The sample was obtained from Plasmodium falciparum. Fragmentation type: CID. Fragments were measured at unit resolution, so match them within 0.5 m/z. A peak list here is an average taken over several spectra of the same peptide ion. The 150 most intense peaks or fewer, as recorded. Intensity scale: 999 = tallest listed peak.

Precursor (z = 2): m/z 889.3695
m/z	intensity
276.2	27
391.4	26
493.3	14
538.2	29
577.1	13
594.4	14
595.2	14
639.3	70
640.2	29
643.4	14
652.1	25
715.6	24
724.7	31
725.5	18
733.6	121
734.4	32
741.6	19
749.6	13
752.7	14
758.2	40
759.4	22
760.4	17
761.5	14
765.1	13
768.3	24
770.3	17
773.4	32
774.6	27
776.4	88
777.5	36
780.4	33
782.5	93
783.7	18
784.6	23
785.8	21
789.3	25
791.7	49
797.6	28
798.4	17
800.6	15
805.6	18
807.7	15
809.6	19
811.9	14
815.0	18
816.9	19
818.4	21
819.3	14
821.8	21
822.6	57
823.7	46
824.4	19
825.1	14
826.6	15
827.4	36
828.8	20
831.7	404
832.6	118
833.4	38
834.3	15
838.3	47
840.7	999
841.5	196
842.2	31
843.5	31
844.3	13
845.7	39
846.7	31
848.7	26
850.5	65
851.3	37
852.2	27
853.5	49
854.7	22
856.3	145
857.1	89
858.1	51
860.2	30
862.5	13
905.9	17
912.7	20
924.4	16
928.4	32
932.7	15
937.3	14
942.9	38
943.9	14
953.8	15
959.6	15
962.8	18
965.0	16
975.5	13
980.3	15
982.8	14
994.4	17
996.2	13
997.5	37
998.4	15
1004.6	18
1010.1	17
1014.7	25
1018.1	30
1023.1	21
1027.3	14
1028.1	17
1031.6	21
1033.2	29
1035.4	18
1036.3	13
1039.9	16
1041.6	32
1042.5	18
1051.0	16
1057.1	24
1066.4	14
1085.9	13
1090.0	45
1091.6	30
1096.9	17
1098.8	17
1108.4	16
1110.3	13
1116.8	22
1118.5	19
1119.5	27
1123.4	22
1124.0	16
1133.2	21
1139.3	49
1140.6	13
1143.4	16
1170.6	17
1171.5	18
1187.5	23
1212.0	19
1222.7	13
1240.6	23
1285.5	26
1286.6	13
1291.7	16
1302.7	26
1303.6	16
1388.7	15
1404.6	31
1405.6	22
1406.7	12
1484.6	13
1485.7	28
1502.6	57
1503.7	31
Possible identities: {"ITYDS[+79.9663]NDLHTFDEK": "firm, 99%"}
Modifications: phosphorylation on S5; Molecular formula: C74H109N18O31P; Share of listed intensity explained: 34%; Cleavages seen: 7 of 13; Order not fixed by the main ion series: I1-T2, Y3-D4, S5-L8, E13-K14
Peak identities: 276.2 [y2], 391.4 [y3], 538.2 [y4], 639.3 [y5], 640.2 [y5 isotope], 733.6 [y12-H3PO4++], 776.4 [y6], 777.5 [y6 isotope], 782.5 [y12++], 840.7 [prec-H3PO4++], 1041.6 [b9-H3PO4], 1042.5 [b9-H3PO4 isotope], 1139.3 [b9], 1187.5 [y10-H3PO4], 1240.6 [b10], 1285.5 [y10], 1286.6 [y10 isotope], 1302.7 [y11-H3PO4], 1303.6 [y11-H3PO4 isotope], 1404.6 [b12-H3PO4], 1405.6 [b12-H3PO4 isotope], 1502.6 [b12], 1503.7 [b12 isotope]